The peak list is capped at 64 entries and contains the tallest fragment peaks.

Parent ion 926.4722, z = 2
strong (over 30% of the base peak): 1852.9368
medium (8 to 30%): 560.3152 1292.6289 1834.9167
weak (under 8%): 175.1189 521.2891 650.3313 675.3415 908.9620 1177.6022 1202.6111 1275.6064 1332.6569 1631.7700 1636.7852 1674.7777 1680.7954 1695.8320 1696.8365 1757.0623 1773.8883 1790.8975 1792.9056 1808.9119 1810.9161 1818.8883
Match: [TMTpro]-TDELREEDVGTGAR 0.90
Formula: C69[13C]7H127N21[15N]2O30 | Error: +0.2 ppm | Backbone bonds with an ion: 5 of 13 | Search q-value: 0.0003 | Species: Python bivittatus | Order taken from the database: T1-D2, L4-E7, V9-A13
Peaks accounted for: 175.1189 (y1), 521.2891 (b2), 560.3152 (y6), 650.3313 (b3), 675.3415 (y7), 1177.6022 (b7), 1202.6111 (y11), 1275.6064 (b8-NH3), 1292.6289 (b8)

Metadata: The sample was taken from Python bivittatus. The sample: material: heart ventricle tissue; mixed: pooled feeding timepoints (TMT multiplex). Cleaved with trypsin. The instrument used was Q Exactive HF-X. Charge deconvolution was applied to those fragments whose charge was readable.